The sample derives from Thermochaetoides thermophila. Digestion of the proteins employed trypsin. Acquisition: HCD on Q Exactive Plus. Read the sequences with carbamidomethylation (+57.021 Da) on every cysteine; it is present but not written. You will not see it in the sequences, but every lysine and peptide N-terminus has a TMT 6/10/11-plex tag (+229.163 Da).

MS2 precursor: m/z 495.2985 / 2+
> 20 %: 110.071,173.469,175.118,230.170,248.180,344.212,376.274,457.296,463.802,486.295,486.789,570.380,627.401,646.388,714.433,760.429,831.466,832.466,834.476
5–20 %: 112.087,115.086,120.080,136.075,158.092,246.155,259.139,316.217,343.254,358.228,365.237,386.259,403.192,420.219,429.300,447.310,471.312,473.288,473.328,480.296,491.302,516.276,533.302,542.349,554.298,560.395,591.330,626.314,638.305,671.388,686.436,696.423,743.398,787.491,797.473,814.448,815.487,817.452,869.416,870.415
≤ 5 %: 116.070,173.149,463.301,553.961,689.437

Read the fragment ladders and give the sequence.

Precursor record: m/z 495.2985 | charge 2+ | neutral mass 988.582 Da.

y series from the C-terminal end, starting value H2O + H+ (19.018):
y1 175.118: +156.100 = R
y ion 420.219: +245.101 = possibly M + N (order not shown)
y ion 533.302: +113.083 = L/I
y ion 646.388: +113.086 = L/I
The last y ion falls 343.20 short of MH+, which corresponds to N with the terminal +229.16

b fragments, read from the N-terminus, starting with one proton (1.007):
b1 344.212: +343.205 = N with the terminal +229.16
b2 457.296: +113.084 = L/I
b3 570.380: +113.084 = L/I
b4 627.401: +57.021 = G
b5 714.433: +87.032 = S
b6 815.487: +101.054 = T
From the end of the b ladder to the whole peptide (MH+, less water): 156.09 = R

NLLGSTR is the matched peptide, and its calculated mass is 988.587 Da. Note that the steps do not separate L from I.

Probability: 99%
Annotated peaks:
| m/z | ion |
|---|---|
| 112.087 | immonium R-NH3 |
| 158.092 | y1-NH3 |
| 175.118 | y1 |
| 230.170 | intact tag |
| 259.139 | y2-NH3 |
| 316.217 | a1 |
| 344.212 | b1 |
| 403.192 | y4-NH3 |
| 420.219 | y4 |
| 429.300 | a2 |
| 457.296 | b2 |
| 486.295 | precursor-H2O²⁺ |
| 486.789 | precursor-NH3²⁺ |
| 516.276 | y5-NH3 |
| 533.302 | y5 |
| 570.380 | b3 |
| 627.401 | b4 |
| 646.388 | y6 |
| 686.436 | a5 |
| 696.423 | b5-H2O |
| 714.433 | b5 |
| 787.491 | a6 |
| 797.473 | b6-H2O |
| 815.487 | b6 |